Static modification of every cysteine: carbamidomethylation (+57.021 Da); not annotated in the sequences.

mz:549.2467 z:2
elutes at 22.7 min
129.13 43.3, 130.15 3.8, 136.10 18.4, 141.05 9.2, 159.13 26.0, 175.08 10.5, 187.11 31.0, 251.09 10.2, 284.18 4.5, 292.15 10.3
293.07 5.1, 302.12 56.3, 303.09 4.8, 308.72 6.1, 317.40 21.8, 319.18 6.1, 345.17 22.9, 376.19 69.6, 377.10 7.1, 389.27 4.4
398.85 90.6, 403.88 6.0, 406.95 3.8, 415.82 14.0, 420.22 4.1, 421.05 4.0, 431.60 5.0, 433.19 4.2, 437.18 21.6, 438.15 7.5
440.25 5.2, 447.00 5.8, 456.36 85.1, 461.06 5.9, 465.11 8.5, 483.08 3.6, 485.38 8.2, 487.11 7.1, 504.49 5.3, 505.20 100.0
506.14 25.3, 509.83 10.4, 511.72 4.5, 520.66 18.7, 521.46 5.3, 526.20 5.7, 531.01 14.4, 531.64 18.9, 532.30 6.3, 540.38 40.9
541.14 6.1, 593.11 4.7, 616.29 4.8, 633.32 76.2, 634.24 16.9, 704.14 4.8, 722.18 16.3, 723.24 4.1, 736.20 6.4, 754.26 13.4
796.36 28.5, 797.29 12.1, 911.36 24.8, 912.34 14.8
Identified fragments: 175.08 -> y1 +R, 319.18 -> y3 +GS, 376.19 -> y4 +G, 505.20 -> y5 +E, 633.32 -> y6 +K, 317.40 -> y6²⁺, 796.36 -> y7 +Y, 398.85 -> y7²⁺, 911.36 -> y8 +D, 456.36 -> y8²⁺, 520.66 -> y9²⁺ +E, 187.11 -> b2 +GE, 302.12 -> b3 +D, 465.11 -> b4 +Y, 593.11 -> b5 +K, 722.18 -> b6 +E, 487.11 -> y5-H2O, 616.29 -> y6-NH3, 284.18 -> b3-H2O, 159.13 -> a2, 437.18 -> a4, 540.38 -> precursor-H2O²⁺, 136.10 -> imm(Y), 377.10 -> y4 isotope, 506.14 -> y5 isotope, 634.24 -> y6 isotope, 723.24 -> b6 isotope, 797.29 -> y7 isotope, 912.34 -> y8 isotope
Suggested sequence: GEDYKEGGSR
P(correct): 99%
Monoisotopic mass: 1096.4785 Da
Intensity explained: 74%
Cleavages seen: 8 of 9
Measured neutral mass: 1096.479 Da

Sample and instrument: Peptides were generated by digestion with trypsin. Fragmented by HCD. The fragment scans are low resolution (about ±0.5 m/z).